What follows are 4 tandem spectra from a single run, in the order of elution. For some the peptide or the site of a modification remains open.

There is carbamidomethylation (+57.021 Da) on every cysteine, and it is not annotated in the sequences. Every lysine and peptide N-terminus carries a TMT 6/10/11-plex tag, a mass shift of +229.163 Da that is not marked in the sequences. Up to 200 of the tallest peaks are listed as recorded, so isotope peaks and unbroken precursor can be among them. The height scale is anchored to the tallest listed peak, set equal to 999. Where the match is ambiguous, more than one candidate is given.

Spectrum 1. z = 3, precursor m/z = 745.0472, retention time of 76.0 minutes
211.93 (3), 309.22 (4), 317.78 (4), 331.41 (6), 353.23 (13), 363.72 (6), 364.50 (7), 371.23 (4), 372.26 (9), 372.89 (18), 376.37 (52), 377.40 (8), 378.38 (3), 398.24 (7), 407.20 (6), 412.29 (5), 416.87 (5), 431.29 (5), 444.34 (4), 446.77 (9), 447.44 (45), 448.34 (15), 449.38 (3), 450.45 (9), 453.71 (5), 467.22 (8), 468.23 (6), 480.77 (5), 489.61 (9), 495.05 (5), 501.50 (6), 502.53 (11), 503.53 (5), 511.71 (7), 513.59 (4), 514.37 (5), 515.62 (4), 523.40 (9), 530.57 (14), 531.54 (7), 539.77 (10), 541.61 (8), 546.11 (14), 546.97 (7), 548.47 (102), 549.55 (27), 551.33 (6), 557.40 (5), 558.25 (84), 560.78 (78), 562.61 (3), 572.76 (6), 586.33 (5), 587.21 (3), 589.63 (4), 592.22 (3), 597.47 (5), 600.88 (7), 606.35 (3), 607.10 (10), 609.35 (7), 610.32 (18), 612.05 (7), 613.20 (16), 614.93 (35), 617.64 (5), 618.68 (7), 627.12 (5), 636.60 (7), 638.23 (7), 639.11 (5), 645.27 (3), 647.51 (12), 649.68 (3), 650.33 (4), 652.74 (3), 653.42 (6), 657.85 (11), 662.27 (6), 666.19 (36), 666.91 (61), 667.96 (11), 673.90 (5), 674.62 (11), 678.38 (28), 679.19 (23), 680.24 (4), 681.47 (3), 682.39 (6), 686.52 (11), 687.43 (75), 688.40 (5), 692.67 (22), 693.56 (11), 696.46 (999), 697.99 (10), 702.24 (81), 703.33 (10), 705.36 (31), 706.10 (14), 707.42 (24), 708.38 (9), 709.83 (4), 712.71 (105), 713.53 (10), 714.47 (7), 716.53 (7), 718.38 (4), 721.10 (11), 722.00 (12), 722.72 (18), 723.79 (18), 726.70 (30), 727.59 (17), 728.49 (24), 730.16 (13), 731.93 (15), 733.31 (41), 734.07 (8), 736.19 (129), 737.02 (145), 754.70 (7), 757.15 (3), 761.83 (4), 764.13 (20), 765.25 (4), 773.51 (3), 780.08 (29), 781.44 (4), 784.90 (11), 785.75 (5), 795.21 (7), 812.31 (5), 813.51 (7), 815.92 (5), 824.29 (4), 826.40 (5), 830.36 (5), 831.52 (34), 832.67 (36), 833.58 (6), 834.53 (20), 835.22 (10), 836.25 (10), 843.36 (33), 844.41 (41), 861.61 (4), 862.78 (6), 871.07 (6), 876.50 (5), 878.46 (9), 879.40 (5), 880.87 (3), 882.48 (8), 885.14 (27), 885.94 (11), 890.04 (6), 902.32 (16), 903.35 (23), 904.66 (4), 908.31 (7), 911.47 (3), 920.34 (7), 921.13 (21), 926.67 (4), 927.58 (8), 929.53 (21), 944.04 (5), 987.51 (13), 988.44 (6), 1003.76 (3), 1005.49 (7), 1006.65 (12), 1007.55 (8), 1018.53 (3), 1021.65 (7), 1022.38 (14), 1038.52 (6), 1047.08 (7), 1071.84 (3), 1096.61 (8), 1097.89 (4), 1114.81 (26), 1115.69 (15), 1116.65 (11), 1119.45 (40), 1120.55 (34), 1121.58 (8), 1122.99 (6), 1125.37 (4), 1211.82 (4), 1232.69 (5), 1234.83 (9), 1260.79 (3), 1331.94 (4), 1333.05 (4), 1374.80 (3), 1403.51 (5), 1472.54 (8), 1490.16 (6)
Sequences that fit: {"SHSS(+79.97)PSLNPDASPVTAK": "60%", "SHS(+79.97)SPSLNPDASPVTAK": "20%", "SHSSPS(+79.97)LNPDASPVTAK": "10%", "S(+79.97)HSSPSLNPDASPVTAK": "5%"}
Protein: PH and SEC7 domain-containing protein 3 (Psd3, Q2PFD7)
Ion assignments under the best match: [(376.37, "y(1)"), (377.40, "y(1) 13C"), (447.44, "y(2)"), (448.34, "y(2) 13C"), (548.47, "y(3)"), (549.55, "y(3) 13C"), (558.25, "y(9)++"), (614.93, "y(10)++"), (696.46, "b(12)-H3PO4++"), (702.24, "b(11)++"), (707.42, "b(5)-H3PO4"), (712.71, "prec-H3PO4+++"), (736.19, "b(12)-H2O++"), (831.52, "y(6)"), (834.53, "b(14)-H2O++"), (843.36, "b(14)++"), (885.14, "b(15)-H2O++"), (929.53, "b(16)++"), (1114.81, "y(9)"), (1115.69, "y(9) 13C"), (1119.45, "b(8)"), (1120.55, "b(8) 13C")]

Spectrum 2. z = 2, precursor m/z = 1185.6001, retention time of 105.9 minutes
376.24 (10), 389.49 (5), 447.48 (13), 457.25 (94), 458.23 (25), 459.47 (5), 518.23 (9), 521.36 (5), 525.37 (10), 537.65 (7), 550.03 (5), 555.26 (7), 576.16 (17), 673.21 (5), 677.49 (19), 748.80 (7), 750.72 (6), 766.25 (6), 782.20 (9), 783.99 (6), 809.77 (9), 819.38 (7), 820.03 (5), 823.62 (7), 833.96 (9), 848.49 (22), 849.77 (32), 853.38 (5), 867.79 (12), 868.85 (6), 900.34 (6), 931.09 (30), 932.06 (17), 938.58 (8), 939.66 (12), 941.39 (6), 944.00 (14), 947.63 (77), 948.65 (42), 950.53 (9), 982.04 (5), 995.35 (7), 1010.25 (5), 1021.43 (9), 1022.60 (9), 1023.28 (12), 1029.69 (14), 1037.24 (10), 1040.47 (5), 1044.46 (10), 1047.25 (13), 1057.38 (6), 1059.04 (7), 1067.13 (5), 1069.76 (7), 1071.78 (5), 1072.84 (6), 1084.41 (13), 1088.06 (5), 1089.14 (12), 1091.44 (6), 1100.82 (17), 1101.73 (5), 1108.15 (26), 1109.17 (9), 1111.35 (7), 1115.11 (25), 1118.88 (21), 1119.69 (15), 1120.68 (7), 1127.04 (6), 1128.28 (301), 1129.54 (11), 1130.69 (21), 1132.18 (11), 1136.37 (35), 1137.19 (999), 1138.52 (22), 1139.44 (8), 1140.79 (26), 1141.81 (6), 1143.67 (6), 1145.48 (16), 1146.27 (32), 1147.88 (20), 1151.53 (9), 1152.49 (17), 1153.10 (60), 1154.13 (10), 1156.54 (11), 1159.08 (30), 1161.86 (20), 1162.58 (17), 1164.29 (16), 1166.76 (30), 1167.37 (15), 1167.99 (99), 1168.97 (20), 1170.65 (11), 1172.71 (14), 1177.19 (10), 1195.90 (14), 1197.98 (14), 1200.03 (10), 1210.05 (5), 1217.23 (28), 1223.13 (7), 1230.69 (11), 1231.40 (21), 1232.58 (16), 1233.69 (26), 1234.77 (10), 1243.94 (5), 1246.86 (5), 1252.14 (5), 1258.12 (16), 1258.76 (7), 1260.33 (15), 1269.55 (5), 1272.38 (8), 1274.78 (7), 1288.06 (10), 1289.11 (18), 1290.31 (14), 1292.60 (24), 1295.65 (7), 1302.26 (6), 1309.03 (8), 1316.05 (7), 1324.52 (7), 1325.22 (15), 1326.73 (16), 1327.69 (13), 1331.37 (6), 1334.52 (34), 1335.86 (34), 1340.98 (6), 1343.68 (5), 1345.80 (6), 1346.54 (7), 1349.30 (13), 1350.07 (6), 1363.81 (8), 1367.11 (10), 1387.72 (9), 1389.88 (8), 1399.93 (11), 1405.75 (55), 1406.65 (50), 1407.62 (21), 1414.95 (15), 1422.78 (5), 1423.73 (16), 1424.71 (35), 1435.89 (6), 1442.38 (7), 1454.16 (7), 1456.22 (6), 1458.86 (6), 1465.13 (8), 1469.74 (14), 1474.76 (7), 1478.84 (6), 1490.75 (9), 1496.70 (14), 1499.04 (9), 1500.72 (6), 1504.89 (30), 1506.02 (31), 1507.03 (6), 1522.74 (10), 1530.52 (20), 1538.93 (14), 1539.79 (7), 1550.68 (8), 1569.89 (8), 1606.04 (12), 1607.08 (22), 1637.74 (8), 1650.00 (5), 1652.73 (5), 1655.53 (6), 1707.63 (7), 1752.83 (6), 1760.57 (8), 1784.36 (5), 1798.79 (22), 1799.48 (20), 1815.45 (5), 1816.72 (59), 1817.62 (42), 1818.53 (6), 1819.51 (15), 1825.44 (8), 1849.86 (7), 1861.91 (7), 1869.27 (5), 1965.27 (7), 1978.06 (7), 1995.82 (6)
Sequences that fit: {"TGS(+79.97)PLTVATGNDQAATEAK": "80%", "TGSPLT(+79.97)VATGNDQAATEAK": "10%", "T(+79.97)GSPLTVATGNDQAATEAK": "10%"}
Protein: SH3-containing GRB2-like protein 3-interacting protein 1 (Sgip1, Q8VD37)
Ion assignments under the best match: [(457.25, "b(3)-H3PO4"), (458.23, "b(3)-H3PO4 13C"), (848.49, "b(6)-H2O"), (1166.76, "a(10)"), (1233.69, "y(10)"), (1234.77, "y(10) 13C"), (1334.52, "y(11)"), (1504.89, "y(13)"), (1506.02, "y(13) 13C")]

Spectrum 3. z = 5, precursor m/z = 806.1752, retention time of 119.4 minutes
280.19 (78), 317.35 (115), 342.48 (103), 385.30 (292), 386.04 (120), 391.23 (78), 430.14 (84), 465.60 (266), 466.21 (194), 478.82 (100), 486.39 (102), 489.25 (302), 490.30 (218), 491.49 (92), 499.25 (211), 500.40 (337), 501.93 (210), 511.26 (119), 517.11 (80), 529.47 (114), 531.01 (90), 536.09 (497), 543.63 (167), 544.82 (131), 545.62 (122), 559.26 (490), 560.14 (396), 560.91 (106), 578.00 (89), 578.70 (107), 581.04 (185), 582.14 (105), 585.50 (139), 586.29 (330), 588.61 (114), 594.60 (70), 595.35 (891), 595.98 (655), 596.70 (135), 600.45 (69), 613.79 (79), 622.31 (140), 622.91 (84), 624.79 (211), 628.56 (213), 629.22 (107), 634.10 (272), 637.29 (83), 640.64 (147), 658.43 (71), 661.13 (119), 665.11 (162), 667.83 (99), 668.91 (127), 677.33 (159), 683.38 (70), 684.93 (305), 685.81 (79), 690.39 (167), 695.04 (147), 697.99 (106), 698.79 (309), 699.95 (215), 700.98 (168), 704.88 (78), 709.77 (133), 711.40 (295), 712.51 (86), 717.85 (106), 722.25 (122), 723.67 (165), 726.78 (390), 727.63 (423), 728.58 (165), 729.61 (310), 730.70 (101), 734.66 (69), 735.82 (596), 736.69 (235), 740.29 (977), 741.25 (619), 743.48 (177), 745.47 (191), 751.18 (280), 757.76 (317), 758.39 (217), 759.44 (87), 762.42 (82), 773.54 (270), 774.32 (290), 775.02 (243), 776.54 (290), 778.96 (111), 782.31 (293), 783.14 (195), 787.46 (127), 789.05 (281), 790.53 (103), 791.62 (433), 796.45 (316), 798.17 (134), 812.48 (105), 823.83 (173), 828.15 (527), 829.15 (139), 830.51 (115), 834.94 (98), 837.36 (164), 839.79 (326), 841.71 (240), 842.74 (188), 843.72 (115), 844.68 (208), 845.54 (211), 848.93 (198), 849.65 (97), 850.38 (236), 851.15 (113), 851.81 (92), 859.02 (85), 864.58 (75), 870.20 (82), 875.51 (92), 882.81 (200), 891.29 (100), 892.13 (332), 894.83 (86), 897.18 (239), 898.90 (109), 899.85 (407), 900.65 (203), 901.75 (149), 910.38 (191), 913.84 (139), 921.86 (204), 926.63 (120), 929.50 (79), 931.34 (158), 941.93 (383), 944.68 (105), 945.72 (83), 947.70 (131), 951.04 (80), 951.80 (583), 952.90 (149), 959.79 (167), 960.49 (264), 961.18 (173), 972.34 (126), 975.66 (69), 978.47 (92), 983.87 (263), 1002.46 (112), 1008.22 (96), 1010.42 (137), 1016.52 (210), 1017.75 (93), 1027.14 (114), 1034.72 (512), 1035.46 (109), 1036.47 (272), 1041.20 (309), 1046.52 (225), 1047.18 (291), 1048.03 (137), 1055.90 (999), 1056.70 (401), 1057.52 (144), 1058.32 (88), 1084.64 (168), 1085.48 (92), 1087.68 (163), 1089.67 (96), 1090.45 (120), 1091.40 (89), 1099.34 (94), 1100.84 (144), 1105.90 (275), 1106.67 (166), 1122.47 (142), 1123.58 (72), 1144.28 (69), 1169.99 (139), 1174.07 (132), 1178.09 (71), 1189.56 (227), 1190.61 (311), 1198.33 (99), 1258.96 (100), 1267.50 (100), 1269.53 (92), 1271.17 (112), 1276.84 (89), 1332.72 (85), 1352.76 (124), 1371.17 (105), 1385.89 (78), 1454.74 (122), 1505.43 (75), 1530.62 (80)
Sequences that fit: {"SATPATDGSATPATDGSVT(+79.97)PATDGSITPATDGSVTPATDR": "25%", "SATPATDGSATPATDGSVTPATDGSITPATDGSVT(+79.97)PATDR": "15%", "SATPATDGSATPATDGSVTPATDGSIT(+79.97)PATDGSVTPATDR": "10%", "SATPATDGSATPATDGS(+79.97)VTPATDGSITPATDGSVTPATDR": "10%"}
Ion assignments under the best match: [(280.19, "y(5)++"), (391.23, "y(3)"), (489.25, "b(3)"), (559.26, "y(5)"), (586.29, "b(4)"), (595.98, "y(12)++"), (758.39, "b(6)"), (1034.72, "b(21)-H3PO4++"), (1189.56, "b(11)"), (1190.61, "y(12)"), (1454.74, "b(29)++")]

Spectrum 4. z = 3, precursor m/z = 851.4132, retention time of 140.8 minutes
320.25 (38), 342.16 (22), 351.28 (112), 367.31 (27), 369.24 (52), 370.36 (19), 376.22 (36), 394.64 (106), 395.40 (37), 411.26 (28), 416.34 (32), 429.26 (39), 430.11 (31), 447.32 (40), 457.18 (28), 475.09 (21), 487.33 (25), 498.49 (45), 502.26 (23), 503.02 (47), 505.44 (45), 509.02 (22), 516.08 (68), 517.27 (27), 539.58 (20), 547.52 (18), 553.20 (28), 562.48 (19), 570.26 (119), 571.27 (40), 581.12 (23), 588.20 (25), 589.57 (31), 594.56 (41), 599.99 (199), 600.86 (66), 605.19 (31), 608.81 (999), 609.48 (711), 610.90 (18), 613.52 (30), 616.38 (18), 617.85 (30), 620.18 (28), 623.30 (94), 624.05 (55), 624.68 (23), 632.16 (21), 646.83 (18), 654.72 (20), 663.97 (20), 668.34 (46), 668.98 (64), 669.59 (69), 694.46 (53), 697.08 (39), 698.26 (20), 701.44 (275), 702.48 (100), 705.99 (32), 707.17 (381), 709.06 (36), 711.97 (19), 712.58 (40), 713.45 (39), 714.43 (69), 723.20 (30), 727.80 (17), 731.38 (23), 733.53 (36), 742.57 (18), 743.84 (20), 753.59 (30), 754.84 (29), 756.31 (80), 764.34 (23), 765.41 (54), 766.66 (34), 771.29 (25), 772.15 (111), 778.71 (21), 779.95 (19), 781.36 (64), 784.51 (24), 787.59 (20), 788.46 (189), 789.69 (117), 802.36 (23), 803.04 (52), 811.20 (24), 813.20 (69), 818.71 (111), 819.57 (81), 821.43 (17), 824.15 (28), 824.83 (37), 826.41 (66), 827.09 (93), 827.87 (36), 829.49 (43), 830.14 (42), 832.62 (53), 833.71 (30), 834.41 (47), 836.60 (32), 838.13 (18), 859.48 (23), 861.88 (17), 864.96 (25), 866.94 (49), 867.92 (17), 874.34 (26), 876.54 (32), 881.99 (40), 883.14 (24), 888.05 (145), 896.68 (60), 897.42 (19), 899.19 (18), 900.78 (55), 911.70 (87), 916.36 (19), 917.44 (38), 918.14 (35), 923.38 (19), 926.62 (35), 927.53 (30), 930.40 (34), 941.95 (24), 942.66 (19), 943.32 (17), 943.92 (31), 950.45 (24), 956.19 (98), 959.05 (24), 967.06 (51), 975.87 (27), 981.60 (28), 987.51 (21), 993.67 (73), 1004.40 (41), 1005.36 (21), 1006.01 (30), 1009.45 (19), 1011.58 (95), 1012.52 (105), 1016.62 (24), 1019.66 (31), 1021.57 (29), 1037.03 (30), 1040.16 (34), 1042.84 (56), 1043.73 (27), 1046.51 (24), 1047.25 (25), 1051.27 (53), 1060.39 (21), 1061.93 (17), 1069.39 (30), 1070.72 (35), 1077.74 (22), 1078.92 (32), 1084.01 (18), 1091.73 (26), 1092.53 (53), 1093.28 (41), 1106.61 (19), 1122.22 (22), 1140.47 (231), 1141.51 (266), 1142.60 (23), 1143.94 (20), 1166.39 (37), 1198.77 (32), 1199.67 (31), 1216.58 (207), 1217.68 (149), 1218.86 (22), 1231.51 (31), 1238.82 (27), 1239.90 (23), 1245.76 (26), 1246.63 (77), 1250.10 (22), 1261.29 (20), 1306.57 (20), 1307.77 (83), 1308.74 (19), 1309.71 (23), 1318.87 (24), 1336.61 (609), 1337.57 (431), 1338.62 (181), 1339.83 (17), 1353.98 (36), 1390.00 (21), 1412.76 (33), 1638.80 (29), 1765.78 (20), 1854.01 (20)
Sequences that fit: {"ASLS(+79.97)PMDEPVPDSESPVEK": "90%", "AS(+79.97)LSPMDEPVPDSESPVEK": "10%"}
Molecular formula: C101[13C]8H177N22[15N]2O41PS | Backbone bonds with an ion: 7 of 18 | Protein: Microtubule-associated protein 1B (Map1b, P14873)
Ion assignments under the best match: [(351.28, "y(4)++"), (376.22, "y(1)"), (394.64, "y(5)++"), (487.33, "y(2)-H2O"), (570.26, "b(9)-H3PO4++ or b(4)-H3PO4"), (599.99, "y(9)-H2O++"), (608.81, "y(9)++"), (701.44, "y(4)"), (702.48, "y(4) 13C"), (707.17, "y(11)++"), (765.41, "b(5)"), (788.46, "y(5)"), (1011.58, "b(7)"), (1140.47, "b(8)"), (1216.58, "y(9)"), (1217.68, "y(9) 13C"), (1336.61, "b(10)"), (1337.57, "b(10) 13C"), (1412.76, "y(11)")]

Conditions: Sample source (organism): Mus musculus. Sample conditions: material: striatum; treatment: L-DOPA; extract: phosphopeptide enrichment (Fe-NTA). For digestion, trypsin was used. Instrument: Orbitrap Fusion (fragmentation by CID). Low-resolution MS/MS; allow 0.5 m/z on fragment masses.